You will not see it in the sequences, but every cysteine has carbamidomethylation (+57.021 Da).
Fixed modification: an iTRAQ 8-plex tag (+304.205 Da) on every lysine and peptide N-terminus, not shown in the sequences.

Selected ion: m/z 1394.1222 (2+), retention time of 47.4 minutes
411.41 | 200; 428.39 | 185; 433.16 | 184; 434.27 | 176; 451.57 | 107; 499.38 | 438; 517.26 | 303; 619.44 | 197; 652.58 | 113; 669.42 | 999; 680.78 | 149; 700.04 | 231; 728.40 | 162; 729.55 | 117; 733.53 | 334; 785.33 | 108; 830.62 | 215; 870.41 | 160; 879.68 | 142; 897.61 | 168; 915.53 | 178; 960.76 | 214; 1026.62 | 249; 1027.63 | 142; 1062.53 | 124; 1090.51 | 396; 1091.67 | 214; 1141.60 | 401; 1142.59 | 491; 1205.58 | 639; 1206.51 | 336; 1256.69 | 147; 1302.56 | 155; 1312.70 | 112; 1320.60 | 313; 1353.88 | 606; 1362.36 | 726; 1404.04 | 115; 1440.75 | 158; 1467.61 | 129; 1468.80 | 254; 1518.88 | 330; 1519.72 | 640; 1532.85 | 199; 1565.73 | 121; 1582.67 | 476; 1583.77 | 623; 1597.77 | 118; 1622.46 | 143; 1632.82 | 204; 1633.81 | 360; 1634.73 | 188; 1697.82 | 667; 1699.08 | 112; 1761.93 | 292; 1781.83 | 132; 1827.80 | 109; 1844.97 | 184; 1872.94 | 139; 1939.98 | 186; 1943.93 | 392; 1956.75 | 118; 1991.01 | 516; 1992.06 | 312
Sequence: EM(+15.99)FSQFTEFDDELDSM(+15.99)APVGR (confidence 99%)
PTMs: oxidation on M2 and oxidation on M16 | Calculated mass: 2786.2358 Da | Precursor mass error: -2.1 ppm | Observed mass: 2786.230 Da | Stretches of unproven order: M2-F3, S4-Q5, T7-D10, D11-L13, S15-M16, P18-R21
Assigned peaks:
- y4, 428.39
- b1, 434.27
- y5, 499.38
- b3, 728.40
- y7, 733.53
- a5, 915.53
- a6, 1062.53
- y10 or b6, 1090.51
- y11, 1205.58
- y11 13C, 1206.51
- b8-H2O or y12-H2O, 1302.56
- y12 or b8, 1320.60
- b9 or y13, 1467.61
- b10-NH3, 1565.73
- b10, 1582.67
- y15, 1697.82
- y16-NH3, 1827.80
- y16, 1844.97
- b13, 1939.98

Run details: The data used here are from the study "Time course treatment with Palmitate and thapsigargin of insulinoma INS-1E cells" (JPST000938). Sample organism: Rattus rattus. Sample conditions: material: INS-1E insulinoma cells; strain: INS-1E. The digest was prepared with trypsin. Instrument and fragmentation method: LTQ Orbitrap Velos, CID. The fragment scans are low resolution (about ±0.5 m/z).